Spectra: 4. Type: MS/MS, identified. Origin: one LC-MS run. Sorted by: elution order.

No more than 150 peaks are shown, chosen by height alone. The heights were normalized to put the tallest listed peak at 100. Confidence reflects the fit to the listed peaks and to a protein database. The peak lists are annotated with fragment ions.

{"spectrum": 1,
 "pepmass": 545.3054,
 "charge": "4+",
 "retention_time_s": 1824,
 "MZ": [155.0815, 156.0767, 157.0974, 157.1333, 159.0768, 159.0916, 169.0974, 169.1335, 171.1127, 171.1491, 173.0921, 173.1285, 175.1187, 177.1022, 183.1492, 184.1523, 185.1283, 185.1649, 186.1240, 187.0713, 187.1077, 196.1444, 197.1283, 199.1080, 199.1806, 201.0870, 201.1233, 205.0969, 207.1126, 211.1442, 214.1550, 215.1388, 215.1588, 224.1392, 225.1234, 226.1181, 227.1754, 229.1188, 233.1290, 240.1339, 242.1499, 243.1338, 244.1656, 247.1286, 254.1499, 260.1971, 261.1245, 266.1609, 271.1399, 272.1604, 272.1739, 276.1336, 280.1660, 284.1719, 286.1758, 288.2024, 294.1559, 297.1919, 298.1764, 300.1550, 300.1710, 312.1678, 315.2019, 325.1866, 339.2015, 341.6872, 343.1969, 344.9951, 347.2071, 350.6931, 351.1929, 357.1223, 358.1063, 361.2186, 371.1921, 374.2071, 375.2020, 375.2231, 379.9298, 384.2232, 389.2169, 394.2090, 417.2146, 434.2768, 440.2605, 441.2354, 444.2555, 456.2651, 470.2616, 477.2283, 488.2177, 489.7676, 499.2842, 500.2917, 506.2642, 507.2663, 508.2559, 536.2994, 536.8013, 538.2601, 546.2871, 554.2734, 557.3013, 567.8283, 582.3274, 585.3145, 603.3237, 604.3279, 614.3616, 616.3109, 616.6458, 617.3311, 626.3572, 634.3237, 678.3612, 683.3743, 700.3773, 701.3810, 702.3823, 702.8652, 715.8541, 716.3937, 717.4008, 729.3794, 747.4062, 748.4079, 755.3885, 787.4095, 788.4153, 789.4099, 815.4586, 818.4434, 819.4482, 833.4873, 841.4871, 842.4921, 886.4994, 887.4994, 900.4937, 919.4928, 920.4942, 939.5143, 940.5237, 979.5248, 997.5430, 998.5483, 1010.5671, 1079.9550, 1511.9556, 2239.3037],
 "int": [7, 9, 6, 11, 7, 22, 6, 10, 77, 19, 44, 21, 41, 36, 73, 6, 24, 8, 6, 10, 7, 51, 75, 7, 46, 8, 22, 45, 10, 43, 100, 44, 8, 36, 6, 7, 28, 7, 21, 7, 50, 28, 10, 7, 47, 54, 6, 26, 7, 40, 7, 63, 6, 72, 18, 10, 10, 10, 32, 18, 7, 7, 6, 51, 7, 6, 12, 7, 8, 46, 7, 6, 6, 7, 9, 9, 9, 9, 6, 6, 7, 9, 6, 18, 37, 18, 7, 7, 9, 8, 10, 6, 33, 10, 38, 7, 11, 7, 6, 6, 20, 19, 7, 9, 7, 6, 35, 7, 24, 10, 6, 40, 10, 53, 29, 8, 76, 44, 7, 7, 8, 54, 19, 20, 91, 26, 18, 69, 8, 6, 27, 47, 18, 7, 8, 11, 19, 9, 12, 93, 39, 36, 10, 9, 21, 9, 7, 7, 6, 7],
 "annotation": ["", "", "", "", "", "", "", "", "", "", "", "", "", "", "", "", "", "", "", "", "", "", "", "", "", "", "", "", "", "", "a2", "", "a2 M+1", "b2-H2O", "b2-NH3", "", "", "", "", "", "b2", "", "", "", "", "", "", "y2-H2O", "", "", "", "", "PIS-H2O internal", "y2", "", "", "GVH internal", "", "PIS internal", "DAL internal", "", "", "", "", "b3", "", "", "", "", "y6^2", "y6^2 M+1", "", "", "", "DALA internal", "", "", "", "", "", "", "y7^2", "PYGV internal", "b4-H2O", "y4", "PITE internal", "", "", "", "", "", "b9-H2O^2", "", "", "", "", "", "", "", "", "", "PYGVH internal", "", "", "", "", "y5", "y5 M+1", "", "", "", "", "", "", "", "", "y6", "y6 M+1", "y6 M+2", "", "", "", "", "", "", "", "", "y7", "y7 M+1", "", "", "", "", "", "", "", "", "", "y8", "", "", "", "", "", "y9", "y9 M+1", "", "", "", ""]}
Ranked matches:
1) QLPITEKDALAPISPYGVHK as its M+1 isotope | 90%
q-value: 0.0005

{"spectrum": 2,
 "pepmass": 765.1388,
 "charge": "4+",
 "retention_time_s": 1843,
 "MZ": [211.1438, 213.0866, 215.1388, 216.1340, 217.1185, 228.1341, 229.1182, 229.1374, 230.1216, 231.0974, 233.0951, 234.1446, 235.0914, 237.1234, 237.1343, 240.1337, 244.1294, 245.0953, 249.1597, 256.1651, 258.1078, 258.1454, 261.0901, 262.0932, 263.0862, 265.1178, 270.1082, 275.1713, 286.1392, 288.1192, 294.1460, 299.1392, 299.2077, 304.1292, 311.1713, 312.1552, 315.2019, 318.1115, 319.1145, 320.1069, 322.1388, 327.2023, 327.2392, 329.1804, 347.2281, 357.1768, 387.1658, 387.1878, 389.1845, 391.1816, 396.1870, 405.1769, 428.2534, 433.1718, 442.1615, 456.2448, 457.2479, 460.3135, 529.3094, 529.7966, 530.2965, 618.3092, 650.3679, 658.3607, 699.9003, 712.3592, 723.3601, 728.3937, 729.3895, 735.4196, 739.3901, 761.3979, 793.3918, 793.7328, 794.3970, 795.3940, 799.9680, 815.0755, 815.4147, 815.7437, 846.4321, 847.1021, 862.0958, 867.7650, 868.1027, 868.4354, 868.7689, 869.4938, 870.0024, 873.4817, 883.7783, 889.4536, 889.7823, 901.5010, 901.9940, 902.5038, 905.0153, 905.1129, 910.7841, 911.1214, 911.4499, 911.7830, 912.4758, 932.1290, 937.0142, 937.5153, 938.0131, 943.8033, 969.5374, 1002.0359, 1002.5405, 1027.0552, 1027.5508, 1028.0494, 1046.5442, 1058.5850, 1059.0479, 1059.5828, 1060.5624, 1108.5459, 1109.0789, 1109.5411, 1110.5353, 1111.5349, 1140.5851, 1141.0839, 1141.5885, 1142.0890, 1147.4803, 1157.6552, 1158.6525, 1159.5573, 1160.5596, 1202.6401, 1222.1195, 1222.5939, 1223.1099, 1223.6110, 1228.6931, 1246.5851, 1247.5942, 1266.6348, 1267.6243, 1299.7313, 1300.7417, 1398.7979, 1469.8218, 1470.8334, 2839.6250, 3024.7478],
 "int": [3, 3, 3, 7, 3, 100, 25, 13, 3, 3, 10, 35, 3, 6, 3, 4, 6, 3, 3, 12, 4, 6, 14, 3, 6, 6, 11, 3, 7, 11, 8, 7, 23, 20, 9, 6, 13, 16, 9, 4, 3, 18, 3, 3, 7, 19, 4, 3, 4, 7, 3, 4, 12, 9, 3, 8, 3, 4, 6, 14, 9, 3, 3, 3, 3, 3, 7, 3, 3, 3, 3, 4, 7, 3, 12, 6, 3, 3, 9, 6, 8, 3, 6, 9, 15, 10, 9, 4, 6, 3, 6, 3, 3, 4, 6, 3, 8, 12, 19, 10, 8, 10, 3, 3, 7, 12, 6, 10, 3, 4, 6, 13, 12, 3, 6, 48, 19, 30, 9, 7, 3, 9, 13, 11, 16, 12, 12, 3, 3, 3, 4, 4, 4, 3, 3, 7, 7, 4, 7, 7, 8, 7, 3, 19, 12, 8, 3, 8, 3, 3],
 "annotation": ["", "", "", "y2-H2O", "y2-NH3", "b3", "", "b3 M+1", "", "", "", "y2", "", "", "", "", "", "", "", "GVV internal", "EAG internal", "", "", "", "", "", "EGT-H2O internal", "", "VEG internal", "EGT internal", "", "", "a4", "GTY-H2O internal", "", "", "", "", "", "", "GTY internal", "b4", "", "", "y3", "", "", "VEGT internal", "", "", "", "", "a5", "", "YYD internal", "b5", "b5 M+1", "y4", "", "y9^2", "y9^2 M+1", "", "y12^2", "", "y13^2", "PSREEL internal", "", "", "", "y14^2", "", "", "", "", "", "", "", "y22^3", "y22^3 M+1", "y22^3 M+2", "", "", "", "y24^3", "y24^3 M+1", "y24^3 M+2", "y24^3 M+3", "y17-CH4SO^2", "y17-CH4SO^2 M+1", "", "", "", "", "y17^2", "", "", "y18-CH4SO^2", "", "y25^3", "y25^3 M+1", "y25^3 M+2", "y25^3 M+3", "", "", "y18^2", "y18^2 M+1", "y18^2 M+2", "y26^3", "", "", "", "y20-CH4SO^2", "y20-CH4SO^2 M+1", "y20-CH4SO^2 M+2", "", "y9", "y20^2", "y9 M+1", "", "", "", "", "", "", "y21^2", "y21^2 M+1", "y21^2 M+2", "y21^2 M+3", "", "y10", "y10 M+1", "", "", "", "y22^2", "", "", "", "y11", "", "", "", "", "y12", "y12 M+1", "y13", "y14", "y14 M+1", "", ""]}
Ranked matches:
1) AGVVEGTYYDEAGM[Oxidation]KAVAAVPSREELLSK as its M+1 isotope | 99%
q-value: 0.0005
Protein match: Large ribosomal subunit protein uL10 (rplJ, C7G6S3)

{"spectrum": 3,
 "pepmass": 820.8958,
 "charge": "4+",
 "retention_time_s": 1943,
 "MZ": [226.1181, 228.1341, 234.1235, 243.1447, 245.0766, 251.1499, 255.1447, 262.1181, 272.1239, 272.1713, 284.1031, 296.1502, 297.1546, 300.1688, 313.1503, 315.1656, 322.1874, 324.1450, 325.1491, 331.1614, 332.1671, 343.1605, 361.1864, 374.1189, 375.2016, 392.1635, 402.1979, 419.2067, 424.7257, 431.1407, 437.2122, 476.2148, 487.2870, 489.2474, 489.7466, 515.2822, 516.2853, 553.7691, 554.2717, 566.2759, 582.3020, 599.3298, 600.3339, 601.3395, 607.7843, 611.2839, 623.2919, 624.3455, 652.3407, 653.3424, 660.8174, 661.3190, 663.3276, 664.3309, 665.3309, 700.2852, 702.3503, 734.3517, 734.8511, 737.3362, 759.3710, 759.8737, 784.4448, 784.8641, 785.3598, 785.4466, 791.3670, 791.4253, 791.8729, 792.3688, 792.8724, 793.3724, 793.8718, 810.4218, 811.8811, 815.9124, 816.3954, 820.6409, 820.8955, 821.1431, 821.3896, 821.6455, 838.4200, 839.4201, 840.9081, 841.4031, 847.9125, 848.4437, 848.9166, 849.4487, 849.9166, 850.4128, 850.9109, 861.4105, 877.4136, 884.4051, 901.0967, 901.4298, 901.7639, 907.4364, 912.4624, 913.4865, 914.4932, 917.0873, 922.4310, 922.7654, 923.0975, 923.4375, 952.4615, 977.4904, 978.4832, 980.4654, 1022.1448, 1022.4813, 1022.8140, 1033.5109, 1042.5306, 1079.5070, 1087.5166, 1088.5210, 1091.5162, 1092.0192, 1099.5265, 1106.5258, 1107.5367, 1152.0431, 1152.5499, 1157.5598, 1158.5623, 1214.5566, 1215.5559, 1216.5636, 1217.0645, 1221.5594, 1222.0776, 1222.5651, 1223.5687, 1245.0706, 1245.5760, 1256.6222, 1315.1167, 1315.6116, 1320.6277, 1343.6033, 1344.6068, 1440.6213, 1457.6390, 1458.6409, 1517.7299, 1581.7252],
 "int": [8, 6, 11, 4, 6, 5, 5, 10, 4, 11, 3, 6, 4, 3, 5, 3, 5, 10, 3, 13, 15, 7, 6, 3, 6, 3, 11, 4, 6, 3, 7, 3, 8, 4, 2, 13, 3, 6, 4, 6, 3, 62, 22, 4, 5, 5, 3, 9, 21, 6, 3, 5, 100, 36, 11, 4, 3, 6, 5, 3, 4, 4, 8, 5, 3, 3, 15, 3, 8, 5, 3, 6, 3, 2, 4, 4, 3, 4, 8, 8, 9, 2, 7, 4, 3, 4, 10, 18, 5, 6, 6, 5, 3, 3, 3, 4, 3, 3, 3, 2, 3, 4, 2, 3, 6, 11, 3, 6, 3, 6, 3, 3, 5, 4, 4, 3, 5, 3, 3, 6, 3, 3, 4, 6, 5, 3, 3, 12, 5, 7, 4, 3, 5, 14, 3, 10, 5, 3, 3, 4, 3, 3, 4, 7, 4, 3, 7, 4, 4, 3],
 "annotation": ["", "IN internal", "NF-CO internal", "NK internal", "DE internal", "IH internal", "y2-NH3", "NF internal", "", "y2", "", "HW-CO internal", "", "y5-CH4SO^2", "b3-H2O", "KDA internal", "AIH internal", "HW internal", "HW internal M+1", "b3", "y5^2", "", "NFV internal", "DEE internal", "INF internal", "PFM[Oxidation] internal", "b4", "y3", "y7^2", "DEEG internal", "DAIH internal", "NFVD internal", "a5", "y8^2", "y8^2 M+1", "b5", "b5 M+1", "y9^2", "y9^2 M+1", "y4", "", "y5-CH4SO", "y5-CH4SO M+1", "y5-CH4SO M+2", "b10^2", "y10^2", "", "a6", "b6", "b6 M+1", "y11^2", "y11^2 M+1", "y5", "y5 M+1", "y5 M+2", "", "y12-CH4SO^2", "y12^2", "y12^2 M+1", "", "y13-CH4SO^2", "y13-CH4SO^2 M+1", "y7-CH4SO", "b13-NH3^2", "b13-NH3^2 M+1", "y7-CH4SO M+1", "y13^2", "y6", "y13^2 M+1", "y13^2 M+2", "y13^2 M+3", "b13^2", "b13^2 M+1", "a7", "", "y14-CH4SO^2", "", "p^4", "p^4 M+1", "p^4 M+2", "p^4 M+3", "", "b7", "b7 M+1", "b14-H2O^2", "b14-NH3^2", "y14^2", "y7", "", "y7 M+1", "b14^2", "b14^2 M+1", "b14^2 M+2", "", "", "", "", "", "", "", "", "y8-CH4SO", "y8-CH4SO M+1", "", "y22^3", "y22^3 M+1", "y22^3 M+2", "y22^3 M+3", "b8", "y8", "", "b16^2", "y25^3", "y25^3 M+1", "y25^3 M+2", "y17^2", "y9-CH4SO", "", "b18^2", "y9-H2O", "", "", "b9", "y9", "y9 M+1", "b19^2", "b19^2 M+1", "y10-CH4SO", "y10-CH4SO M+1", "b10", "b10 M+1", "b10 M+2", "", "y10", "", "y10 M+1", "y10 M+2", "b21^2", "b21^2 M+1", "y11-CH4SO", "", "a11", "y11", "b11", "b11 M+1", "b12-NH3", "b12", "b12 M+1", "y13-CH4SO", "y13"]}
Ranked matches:
1) SKDAIHWNFDENKINFVDEEGKPFM[Oxidation]PR as its M+1 isotope | 99%
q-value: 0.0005
Protein match: Beta-1,4-mannooligosaccharide phosphorylase (RIL182_01100, C7G6G1)

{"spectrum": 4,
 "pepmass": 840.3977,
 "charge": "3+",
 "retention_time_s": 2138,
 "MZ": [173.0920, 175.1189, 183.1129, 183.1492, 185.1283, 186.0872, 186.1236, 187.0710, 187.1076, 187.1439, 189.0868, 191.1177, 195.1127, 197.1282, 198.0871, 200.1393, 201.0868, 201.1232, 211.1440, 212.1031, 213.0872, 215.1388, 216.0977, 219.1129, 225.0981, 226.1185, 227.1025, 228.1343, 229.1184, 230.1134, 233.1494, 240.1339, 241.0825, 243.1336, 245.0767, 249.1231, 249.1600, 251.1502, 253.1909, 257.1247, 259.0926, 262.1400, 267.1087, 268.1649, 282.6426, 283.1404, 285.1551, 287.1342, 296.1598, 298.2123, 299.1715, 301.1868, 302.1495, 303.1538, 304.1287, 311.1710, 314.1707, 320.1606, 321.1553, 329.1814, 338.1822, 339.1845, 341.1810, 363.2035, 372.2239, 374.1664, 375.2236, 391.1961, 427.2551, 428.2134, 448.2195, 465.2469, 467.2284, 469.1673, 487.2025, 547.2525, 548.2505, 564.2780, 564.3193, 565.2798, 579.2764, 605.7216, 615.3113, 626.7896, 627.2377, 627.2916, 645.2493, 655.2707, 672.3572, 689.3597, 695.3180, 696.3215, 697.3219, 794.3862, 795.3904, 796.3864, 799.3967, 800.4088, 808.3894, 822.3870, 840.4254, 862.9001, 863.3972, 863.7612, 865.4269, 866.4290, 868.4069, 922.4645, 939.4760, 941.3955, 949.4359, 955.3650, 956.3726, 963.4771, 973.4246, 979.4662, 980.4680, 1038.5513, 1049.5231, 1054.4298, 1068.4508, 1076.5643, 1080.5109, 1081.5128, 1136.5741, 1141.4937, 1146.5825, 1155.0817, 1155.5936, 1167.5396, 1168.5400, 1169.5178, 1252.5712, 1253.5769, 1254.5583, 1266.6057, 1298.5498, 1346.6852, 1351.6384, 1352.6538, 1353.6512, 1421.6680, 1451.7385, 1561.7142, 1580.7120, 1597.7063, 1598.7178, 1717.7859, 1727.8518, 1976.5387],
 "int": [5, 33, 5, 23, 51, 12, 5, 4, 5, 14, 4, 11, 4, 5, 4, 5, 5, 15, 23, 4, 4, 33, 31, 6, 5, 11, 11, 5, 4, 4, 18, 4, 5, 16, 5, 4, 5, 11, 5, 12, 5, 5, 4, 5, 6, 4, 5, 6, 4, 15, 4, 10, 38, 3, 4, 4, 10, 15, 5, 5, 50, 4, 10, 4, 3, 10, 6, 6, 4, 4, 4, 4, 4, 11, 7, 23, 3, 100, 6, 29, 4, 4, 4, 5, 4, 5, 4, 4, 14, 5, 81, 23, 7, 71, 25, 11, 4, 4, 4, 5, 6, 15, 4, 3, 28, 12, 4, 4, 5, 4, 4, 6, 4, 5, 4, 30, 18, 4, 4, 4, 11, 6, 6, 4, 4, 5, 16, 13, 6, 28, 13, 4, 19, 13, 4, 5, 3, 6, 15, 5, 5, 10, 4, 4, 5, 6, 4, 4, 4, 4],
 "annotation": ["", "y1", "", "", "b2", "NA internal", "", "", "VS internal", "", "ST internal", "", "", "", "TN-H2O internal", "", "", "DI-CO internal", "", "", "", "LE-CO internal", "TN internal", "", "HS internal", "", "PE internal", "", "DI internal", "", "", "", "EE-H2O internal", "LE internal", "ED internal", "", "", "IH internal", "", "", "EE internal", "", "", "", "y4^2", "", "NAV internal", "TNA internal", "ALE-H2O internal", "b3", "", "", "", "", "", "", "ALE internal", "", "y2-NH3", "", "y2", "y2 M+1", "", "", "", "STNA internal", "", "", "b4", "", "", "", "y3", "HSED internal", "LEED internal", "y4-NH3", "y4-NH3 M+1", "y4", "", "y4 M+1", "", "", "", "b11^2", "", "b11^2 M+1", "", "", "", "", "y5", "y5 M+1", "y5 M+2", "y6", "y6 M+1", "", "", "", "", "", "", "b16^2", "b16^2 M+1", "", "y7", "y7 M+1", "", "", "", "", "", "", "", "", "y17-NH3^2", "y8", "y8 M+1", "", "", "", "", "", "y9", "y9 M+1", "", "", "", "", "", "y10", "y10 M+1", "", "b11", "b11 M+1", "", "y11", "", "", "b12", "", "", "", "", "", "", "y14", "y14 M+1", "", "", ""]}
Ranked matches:
1) LALEEDIHSEDVSTNAVMPEYR as its M+1 isotope | 99%
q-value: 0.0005
Protein match: Probable nicotinate-nucleotide pyrophosphorylase [carboxylating] (nadC, A0AAQ2UAS2)

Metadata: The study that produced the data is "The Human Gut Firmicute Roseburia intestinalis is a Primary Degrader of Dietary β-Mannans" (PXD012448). Biological source: Roseburia intestinalis L1-82. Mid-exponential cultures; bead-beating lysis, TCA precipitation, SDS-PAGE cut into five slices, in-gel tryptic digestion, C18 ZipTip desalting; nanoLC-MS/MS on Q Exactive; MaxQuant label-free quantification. The sample: strain: L1-82; genome: PRJNA30005; medium: YCFA with 0.5% acetylated galactoglucomannan; time: mid-exponential phase. Protease used: trypsin. Fragmentation: HCD; instrument: Q Exactive.